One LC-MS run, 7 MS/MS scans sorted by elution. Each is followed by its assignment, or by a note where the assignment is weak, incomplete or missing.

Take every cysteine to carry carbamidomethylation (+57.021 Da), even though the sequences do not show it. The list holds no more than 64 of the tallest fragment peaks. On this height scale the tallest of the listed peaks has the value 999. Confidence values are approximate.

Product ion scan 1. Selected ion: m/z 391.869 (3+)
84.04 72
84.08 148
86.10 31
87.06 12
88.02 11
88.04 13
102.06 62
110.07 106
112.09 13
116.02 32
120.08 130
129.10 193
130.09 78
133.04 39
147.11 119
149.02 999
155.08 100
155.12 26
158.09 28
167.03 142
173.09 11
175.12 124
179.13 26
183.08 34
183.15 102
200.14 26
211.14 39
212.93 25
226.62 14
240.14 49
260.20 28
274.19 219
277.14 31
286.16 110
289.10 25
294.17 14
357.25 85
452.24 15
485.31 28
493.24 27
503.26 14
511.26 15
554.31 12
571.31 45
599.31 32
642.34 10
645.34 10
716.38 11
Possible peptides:
* HRTGFANDVR at M+1 (99%)
Peak labels: 175.12 is y1 +R; 274.19 is y2 +V; 503.26 is y4 +ND; 294.17 is b2 +HR; 452.24 is b4 +TG; 226.62 is b4^2; 599.31 is b5 +F; 158.09 is y1-17; 277.14 is b2-17; 87.06 is immonium N; 88.04 is immonium D; 110.07 is immonium H; 112.09 is immonium R-17; 120.08 is immonium F

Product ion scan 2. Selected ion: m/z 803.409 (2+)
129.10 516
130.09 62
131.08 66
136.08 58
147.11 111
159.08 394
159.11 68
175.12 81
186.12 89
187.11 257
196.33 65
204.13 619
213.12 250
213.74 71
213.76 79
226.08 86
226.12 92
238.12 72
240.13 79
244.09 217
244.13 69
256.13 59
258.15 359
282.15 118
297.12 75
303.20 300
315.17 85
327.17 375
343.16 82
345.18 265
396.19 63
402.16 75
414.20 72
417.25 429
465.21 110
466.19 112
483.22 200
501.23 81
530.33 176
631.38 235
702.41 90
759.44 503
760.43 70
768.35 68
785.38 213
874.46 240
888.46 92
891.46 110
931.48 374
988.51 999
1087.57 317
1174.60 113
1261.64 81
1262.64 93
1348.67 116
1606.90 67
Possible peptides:
* TGVSSSIGGN(+0.98)GATVNVGK (80%)
* something unlisted (20%)
Peak labels: 147.11 is y1 +K; 204.13 is y2 +G; 303.20 is y3 +V; 417.25 is y4 +N; 1087.57 is y12; 1174.60 is y13 +S; 1261.64 is y14 +S; 1348.67 is y15 +S; 159.08 is b2 +TG; 258.15 is b3 +V; 345.18 is b4 +S; 129.10 is y1-18; 130.09 is y1-17; 186.12 is y2-18; 187.11 is y2-17; 240.13 is b3-18; 327.17 is b4-18; 414.20 is b5-18; 501.23 is b6-18; 131.08 is a2; 226.12 is internal GVS-18; 244.09 is internal N(+0.98)GA; 244.13 is internal GVS; 315.17 is internal TVN; 343.16 is internal IGGN(+0.98); 1262.64 is y14 13C

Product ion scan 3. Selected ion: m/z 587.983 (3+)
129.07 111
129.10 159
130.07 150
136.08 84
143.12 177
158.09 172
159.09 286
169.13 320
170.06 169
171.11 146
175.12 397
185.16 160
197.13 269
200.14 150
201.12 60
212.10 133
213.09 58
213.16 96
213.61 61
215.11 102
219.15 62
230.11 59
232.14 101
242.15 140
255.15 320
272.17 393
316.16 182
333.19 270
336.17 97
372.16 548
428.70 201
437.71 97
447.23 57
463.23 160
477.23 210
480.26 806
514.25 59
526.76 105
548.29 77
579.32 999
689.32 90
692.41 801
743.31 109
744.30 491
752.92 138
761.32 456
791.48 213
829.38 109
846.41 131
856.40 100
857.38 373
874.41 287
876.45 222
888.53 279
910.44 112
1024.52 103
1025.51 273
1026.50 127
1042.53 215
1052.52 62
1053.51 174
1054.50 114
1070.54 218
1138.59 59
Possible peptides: none found

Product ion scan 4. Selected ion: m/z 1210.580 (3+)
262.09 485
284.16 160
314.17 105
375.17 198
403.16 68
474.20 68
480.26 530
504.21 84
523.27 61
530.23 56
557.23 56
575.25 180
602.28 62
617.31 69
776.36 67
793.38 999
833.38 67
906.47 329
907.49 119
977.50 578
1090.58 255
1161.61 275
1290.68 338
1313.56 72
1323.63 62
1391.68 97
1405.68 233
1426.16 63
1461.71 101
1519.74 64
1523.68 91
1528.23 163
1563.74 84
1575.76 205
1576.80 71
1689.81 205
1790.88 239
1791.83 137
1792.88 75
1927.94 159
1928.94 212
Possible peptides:
* TCLEAMAATQGHTQSLHTNGLDEAIALPTDFSAR at M+2 (90%)
Peak labels: 480.26 is y4; 793.38 is y7 +PTD; 906.47 is y8 +L; 977.50 is y9 +A; 1090.58 is y10 +I; 1161.61 is y11 +A; 1290.68 is y12 +E; 1405.68 is y13 +D; 1689.81 is y16 +NGL; 1790.88 is y17 +T; 1927.94 is y18 +H; 1461.71 is y28^2; 262.09 is b2 +TC; 375.17 is b3 +L; 504.21 is b4 +E; 575.25 is b5 +A; 776.36 is y7-17; 557.23 is b5-18; 314.17 is internal LEA; 403.16 is internal CLE; 474.20 is internal CLEA; 1928.94 is y18 13C

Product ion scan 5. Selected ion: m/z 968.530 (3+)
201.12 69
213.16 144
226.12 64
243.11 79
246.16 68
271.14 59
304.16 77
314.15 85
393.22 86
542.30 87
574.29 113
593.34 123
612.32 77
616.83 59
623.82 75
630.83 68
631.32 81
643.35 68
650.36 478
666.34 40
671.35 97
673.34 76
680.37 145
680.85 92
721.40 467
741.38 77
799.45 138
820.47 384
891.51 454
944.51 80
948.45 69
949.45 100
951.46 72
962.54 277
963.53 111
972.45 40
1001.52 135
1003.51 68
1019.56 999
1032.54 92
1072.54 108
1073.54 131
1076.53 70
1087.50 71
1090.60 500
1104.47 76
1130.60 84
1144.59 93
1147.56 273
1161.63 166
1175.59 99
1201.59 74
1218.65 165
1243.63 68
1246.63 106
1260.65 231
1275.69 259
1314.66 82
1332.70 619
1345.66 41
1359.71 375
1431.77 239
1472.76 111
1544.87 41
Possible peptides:
* AKAARPMT(+27.99)YDILIVGGGSAGISTAASLRK (30%)
* something unlisted (70%)
Peak labels: 1275.69 is y14; 1332.70 is y15 +G; 1431.77 is y16 +V; 1544.87 is y17 +I; 1246.63 is b11; 623.82 is b11^2; 1359.71 is b12 +L; 680.37 is b12^2; 820.47 is y18-18^2; 671.35 is b12-18^2; 962.54 is prec-18^3; 271.14 is internal VGGG

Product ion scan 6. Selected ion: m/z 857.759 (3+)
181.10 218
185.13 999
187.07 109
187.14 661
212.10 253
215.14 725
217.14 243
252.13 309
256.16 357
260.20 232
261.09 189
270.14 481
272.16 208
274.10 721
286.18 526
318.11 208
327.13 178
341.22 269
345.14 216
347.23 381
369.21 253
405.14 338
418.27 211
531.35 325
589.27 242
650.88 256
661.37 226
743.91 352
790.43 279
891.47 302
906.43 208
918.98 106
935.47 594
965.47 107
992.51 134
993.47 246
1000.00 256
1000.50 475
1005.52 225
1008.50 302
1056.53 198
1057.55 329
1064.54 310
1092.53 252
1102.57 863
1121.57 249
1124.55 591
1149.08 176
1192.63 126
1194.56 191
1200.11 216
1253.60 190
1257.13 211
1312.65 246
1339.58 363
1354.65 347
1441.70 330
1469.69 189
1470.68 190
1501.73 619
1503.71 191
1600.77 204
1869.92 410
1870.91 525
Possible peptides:
* IASGEMLPTAVFTEPNTGSDLASLK plus a sodium ion in place of a proton (+21.982 Da), site not determined (90%)
Peak labels: 260.20 is y2 +LK; 347.23 is y3 +S; 418.27 is y4 +A; 531.35 is y5 +L; 790.43 is y8 +GSD; 891.47 is y9 +T; 1005.52 is y10 +N; 1102.57 is y11 +P; 1253.60 is y12 +E(+21.98); 1354.65 is y13 +T; 1501.73 is y14 +F; 1600.77 is y15 +V; 1869.92 is y18 +PTA; 935.47 is y18^2; 185.13 is b2 +IA; 272.16 is b3 +S; 589.27 is b6 +GEM; 1469.69 is b14; 1441.70 is a14; 252.13 is internal PTA-18; 270.14 is internal PTA; 274.10 is internal SGE; 318.11 is internal GEM; 345.14 is internal ASGE; 369.21 is internal PTAV; 405.14 is internal SGEM; 1870.91 is y18 13C

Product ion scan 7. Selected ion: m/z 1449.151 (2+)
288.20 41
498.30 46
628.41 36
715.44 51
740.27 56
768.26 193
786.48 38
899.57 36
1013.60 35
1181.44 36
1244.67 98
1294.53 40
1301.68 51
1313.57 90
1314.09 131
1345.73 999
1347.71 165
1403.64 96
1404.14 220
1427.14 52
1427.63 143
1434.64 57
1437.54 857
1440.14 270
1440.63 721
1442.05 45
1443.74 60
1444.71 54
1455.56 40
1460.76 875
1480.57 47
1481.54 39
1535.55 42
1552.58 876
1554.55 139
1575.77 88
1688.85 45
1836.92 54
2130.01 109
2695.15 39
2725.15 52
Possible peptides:
* ASNPCSEYMFLDDTACNLASLNLLR and a sodium ion in place of a proton (+21.982 Da), position not fixed by the fragments (90%)
Peak labels: 288.20 is y2 +LR; 628.41 is y5 +LNL; 715.44 is y6 +S; 786.48 is y7 +A; 899.57 is y8 +L; 1013.60 is y9 +N; 1244.67 is y11 +AC; 1345.73 is y12 +T; 1460.76 is y13 +D; 1575.77 is y14 +D; 1688.85 is y15 +L; 2130.01 is y18 +YMF; 768.26 is b7; 1437.54 is b12; 1552.58 is b13 +D; 498.30 is y4-17; 1443.74 is y13-17; 1535.55 is b13-17; 740.27 is a7; 1440.14 is prec-18^2; 1440.63 is prec-17^2

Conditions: Species sampled: Hyphomicrobium sp. MC8b. Digestion: trypsin. The instrument in this experiment was Q Exactive HF.